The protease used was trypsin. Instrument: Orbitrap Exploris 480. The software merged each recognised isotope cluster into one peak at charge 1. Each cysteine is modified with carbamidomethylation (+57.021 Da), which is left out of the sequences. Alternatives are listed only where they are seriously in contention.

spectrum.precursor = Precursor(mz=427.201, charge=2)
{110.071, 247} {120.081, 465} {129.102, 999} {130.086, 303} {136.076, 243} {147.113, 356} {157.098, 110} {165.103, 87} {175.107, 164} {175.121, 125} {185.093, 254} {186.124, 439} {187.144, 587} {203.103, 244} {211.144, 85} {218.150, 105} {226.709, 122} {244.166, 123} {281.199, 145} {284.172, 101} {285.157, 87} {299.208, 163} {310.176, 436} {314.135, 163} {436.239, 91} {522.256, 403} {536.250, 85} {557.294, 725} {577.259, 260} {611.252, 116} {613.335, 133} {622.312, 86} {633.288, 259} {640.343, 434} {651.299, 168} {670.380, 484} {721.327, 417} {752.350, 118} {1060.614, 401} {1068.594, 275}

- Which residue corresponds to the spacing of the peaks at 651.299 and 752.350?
  The gap amounts to 101.051; the matching residue is threonine (T) at residue mass 101.048.

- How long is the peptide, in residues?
  It has 7 residues.

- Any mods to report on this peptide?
  Modifications to report: none.

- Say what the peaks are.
  - 147.11: y1 +K
- 310.18: y2 +Y
- 522.26: y4 +PD
- 651.30: y5 +E
- 752.35: y6 +T
- 203.10: b2 +TT
- 129.10: y1-H2O
- 130.09: y1-NH3
- 633.29: y5-H2O
- 185.09: b2-H2O
- 314.14: b3-H2O
- 175.11: a2
- 136.08: imm(Y)

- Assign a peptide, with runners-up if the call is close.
  1. TTEPDYK 0.99